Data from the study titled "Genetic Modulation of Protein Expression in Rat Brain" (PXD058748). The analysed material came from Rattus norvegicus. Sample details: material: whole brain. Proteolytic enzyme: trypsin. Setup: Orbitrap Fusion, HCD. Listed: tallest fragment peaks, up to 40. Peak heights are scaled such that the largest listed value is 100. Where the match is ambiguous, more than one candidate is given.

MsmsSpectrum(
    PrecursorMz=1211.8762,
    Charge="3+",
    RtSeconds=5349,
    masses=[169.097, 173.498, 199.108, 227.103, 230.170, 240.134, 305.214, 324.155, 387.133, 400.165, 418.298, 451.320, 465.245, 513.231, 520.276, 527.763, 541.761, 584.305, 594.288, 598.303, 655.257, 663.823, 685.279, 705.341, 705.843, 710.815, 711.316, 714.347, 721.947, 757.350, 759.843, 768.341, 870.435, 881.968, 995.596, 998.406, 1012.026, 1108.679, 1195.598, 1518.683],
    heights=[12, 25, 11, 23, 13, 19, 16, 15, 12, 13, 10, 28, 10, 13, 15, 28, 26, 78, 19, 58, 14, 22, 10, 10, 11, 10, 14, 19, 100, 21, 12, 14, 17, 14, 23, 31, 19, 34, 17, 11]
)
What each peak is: 513.231 [y4], 685.279 [y6 +GD], 998.406 [y9 +PTD], 710.815 [y13²⁺], 465.245 [b1 +[TMTpro]-C[Carbamidomethyl]], 594.288 [b2 +E], 757.350 [b3 +Y], 870.435 [b4 +L], 1195.598 [b7-CH4SO], 305.214 [intact tag], 711.316 [y13²⁺ iso1]
Best candidate: [TMTpro]-C[Carbamidomethyl]EYLM[Oxidation]ELMTPAAC[Carbamidomethyl]PEPPPEVPTDGDHDEL
Match confidence: weak, 50%
Alternatives: [TMTpro]-C[Carbamidomethyl]EYLMELM[Oxidation]TPAAC[Carbamidomethyl]PEPPPEVPTDGDHDEL - weak, 40%
Too few site-determining ions to place the modification firmly.
Source protein: Glucosidase 2 subunit beta (Prkcsh, F7EM53); Organism: Rattus norvegicus